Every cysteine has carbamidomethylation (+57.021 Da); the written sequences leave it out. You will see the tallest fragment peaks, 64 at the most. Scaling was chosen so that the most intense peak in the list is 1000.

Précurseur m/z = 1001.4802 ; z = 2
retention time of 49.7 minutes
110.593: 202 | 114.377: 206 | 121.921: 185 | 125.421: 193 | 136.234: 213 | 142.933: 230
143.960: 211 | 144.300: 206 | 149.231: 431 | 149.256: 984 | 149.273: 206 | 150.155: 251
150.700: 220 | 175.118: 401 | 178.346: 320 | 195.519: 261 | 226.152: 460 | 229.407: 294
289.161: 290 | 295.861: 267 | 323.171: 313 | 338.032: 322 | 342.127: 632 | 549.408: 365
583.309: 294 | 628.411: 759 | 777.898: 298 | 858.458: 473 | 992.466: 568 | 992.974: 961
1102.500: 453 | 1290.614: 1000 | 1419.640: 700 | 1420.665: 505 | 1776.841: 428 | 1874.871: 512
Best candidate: KPDELESTEDDDILINR, high
Monoisotopic mass: 2000.9538 Da; Cleavages seen: 7 of 16
Peak assignments: y1 175.118, b2 226.152, y2 289.161, b3-H2O 323.171, int(PDE) 342.127, b5 583.309, y5 628.411, y7 858.458, prec-H2O++ 992.466, prec-NH3++ 992.974, y11 1290.614, y12 1419.640, y15 1776.841

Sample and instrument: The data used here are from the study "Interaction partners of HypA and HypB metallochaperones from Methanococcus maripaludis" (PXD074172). Organism: Methanococcus maripaludis. Sample details: material: Strep-Tactin affinity-purified protein complexes. Digestion: trypsin. Acquired on Orbitrap Fusion Lumos.